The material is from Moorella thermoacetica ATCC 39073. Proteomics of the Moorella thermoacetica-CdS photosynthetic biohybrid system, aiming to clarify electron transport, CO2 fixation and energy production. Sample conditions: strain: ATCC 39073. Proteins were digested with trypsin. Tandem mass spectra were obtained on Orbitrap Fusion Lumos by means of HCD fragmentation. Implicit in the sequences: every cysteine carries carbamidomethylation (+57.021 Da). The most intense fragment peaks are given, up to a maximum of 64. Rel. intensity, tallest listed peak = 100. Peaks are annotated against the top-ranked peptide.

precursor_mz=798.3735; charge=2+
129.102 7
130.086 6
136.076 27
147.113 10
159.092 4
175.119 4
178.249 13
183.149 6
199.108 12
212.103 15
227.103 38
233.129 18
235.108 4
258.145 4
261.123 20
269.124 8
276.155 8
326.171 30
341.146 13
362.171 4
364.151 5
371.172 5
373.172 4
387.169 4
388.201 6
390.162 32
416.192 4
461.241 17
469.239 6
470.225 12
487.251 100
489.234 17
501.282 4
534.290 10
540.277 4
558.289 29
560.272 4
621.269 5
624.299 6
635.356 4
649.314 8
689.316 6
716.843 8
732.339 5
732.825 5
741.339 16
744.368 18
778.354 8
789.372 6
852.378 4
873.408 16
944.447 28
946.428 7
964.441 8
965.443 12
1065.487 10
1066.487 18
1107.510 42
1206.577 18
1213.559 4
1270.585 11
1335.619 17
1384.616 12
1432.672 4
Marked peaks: {"129.102": "y1-H2O", "130.086": "y1-NH3", "136.076": "Imm-Y", "147.113": "y1", "159.092": "Imm-W", "199.108": "internal PE-CO", "212.103": "internal PN", "227.103": "internal PE", "233.129": "a2", "235.108": "internal YA", "258.145": "y2-H2O", "261.123": "b2", "276.155": "y2", "326.171": "internal PEV", "341.146": "internal PNE", "362.171": "a3", "364.151": "internal YAE", "373.172": "y3-NH3", "387.169": "internal AEW", "390.162": "b3", "461.241": "a4", "469.239": "y4-H2O", "470.225": "y4-NH3", "487.251": "y4", "489.234": "b4", "540.277": "y5-H2O", "558.289": "y5", "560.272": "internal PEVYA", "689.316": "internal PEVYAE", "716.843": "y12(2+)", "744.368": "y6", "789.372": "p-H2O(2+)", "852.378": "b7", "873.408": "y7", "944.447": "y8", "1107.510": "y9", "1206.577": "y10", "1335.619": "y11", "1432.672": "y12"}
Putative peptide: YPEVYAEWAPNEK
Reliability: almost certain
Alternatives: none
Modifications: none
Chemical formula: C75H102N16O23
Monoisotopic mass: 1594.7304 Da
Intensity explained: 76%
Cleavages seen: 11 of 12
Precursor neutral mass: 1594.732 Da
Likely interfering peptide: LPNGFTWEDGSGSVK (2+, m/z 797.38): y6 534.290, y7 649.314, y8 778.354, y9 964.441, y10 1065.487